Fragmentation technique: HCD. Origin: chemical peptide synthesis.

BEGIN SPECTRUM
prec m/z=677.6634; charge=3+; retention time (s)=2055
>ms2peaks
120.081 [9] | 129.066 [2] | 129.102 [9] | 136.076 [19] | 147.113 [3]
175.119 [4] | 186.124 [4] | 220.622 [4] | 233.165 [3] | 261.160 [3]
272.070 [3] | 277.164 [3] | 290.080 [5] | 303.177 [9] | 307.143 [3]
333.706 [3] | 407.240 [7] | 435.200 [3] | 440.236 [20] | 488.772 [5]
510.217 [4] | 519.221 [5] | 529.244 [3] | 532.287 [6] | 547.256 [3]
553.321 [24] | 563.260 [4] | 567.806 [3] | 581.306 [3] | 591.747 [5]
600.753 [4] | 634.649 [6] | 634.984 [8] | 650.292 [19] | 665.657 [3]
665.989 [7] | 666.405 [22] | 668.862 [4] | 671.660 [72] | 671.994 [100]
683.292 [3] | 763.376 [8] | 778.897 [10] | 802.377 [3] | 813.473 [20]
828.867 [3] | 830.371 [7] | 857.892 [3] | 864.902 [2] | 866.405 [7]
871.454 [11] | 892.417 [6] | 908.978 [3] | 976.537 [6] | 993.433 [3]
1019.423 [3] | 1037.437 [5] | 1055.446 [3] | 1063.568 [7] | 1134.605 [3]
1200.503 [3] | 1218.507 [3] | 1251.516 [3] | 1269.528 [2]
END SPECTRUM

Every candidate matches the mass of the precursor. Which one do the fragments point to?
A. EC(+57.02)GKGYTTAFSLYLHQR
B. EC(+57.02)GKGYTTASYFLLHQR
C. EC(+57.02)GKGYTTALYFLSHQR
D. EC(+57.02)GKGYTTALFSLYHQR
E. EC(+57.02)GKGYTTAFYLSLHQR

Option: B; peptide: EC(+57.02)GKGYTTASYFLLHQR. Count the b and y ions that match: 15 for A, 23 for B, 13 for C, 13 for D and 15 for E.

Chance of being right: 99%
Peak annotations: 671.994 parent-NH3+++ | 671.660 parent-H2O+++ | 553.321 y4 | 666.405 y5 | 440.236 y3 | 813.473 y6 | 136.076 imm(Y) | 871.454 y15++ | 778.897 y13++ | 120.081 imm(F) | 303.177 y2 | 634.984 y16+++ 13C | 1063.568 y8 | 407.240 y6++ | 976.537 y7 | 532.287 y8++ | 634.649 y16+++ | 290.080 b2 | 1037.437 b10-H2O | 519.221 b10-H2O++ | 488.772 y7++ | 175.119 y1 | 220.622 y3++ | 600.753 b11-H2O++ | 186.124 int GK | 261.160 int FL | 1055.446 b10 | 333.706 y5++ | 277.164 y4++ | 1218.507 b11 | 233.165 int FL-CO | 683.292 b12++ | 567.806 y9++ | 581.306 y15+++ | 1200.503 b11-H2O | 1134.605 y9 | 272.070 b2-H2O | 864.902 b15++